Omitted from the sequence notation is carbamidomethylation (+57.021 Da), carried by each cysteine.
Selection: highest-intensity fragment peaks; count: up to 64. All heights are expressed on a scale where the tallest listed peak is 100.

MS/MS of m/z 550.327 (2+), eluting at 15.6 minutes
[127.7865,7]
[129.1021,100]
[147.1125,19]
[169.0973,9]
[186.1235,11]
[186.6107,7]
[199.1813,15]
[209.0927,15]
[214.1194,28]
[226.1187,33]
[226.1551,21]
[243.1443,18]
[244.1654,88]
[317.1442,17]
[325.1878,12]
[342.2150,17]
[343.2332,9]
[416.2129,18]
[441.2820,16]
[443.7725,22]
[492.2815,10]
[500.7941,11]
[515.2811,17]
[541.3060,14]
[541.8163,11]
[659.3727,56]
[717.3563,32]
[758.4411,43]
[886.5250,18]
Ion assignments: 147.1125 (y1 +K), 244.1654 (y2 +P), 343.2332 (y3 +V), 659.3727 (y6 +TTN), 758.4411 (y7 +V), 443.7725 (y8++ +K), 500.7941 (y9++ +N), 214.1194 (b2 +VN), 342.2150 (b3 +K), 441.2820 (b4 +V), 129.1021 (y1-H2O), 226.1551 (y2-H2O), 492.2815 (y9-NH3++), 325.1878 (b3-NH3), 186.1235 (a2), 541.8163 (p-NH3++), 243.1443 (int(NK)), 317.1442 (int(TTN)), 416.2129 (int(VTTN))
Possible sequences: {"VNKVTTNVPK": "very high"}
Elemental formula: C48H86N14O15
Calculated mass: 1098.6397 Da
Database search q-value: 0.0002
Order taken from the database: T5-N7

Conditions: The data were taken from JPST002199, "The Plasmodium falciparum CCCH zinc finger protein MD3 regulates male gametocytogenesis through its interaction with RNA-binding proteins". Experimental condition: organism: Plasmodium falciparum. Proteolysis was carried out with trypsin. Acquired with HCD fragmentation.